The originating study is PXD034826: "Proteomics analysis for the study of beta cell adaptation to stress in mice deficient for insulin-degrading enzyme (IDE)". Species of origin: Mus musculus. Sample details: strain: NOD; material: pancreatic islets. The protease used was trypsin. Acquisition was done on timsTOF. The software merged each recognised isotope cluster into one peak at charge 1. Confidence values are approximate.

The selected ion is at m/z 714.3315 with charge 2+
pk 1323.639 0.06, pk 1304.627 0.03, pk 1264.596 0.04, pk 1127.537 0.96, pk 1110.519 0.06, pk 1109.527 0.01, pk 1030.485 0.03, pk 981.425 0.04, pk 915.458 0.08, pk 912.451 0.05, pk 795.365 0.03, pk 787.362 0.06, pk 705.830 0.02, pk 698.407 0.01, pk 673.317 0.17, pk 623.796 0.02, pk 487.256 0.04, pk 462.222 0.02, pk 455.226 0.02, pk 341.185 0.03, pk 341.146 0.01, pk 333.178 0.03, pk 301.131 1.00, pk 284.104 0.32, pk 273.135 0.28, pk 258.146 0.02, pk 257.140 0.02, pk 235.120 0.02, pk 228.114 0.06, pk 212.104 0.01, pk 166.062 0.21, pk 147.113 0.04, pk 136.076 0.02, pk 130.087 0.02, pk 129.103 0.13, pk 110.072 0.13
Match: YHPDKNPNEGEK, probability 99%
PTMs: none; Chemical formula: C61H90N18O22; Theoretical neutral mass: 1426.6477 Da; Precursor mass error: +0.5 ppm; Backbone bonds with an ion: 9 of 11; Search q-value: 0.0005; Measured neutral mass: 1426.648 Da
Matched peaks: [(301.131, "b2"), (1127.537, "y10"), (273.135, "a2"), (673.317, "y6"), (129.103, "y1-H2O"), (110.072, "immonium H"), (915.458, "y8"), (787.362, "y7"), (1110.519, "y10-NH3"), (147.113, "y1"), (1264.596, "y11"), (333.178, "y3"), (341.185, "int. PDK"), (1030.485, "y9"), (258.146, "y2-H2O"), (136.076, "immonium Y"), (455.226, "int. PDKN"), (462.222, "y4"), (130.087, "y1-NH3"), (623.796, "y11-H2O²⁺"), (235.120, "int. HP"), (1109.527, "y10-H2O"), (212.104, "int. NP"), (341.146, "int. PNE")]